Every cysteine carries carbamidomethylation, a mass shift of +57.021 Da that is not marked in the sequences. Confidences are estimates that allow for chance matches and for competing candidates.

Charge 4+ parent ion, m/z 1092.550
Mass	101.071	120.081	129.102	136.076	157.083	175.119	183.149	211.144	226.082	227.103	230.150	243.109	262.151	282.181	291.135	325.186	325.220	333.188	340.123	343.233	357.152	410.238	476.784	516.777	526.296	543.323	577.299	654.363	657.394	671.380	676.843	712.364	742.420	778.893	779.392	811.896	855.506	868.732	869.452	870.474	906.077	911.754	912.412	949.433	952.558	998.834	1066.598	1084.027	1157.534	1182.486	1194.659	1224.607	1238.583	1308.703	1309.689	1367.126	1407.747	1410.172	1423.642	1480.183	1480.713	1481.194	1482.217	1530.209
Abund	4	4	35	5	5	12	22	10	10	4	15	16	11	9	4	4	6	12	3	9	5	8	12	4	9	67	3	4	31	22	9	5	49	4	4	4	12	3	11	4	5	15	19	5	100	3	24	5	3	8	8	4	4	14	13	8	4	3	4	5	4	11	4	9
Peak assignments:
- 175.119: y1 +R
- 262.151: y2 +S
- 333.188: y3 +A
- 543.323: y5 +PL
- 671.380: y6 +Q
- 742.420: y7 +A
- 855.506: y8 +I
- 952.558: y9 +P
- 476.784: y9^2
- 1066.598: y10 +N
- 1194.659: y11 +Q
- 1308.703: y12 +N
- 230.150: b2 +TK
- 343.233: b3 +I
- 657.394: b6 +KAD
- 811.896: b16^2
- 1238.583: b23^2
- 868.732: b24^3 +Q
- 1367.126: b25^2 +E
- 911.754: b25^3
- 526.296: y5-NH3
- 654.363: y6-NH3
- 325.220: b3-H2O
- 183.149: int(PI-CO)
- 211.144: int(PI)
- 227.103: int(PE)
- 243.109: int(NQ)
- 282.181: int(PIA)
- 325.186: int(NPI)
- 357.152: int(NQN)
- 410.238: int(PIAQ)
- 101.071: imm Q
- 136.076: imm Y
Candidate: TKIKADPDGPEAQAEACSGERTYQELLVNQNPIAQPLASR at M+1
Conf.: strong
Not ruled out: none
Formula: C185H301N55O65S; Calculated mass: 4365.1659 Da; Precursor neutral mass: 4366.171 Da (M+1 peak); Stretches of unproven order: T1-K2, K4-D6, P7-A16, C17-Y23, L26-V28, P36-L37

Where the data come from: The specimen is from Homo sapiens. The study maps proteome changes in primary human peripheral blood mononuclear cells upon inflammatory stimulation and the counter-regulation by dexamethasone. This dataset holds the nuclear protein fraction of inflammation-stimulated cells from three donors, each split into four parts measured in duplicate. Recorded for this sample: material: peripheral blood mononuclear cells; treatment: inflammatory stimulation; extract: nuclear proteins; method: Q Exactive LC-MS/MS. Digested with trypsin. Spectra were acquired by HCD fragmentation.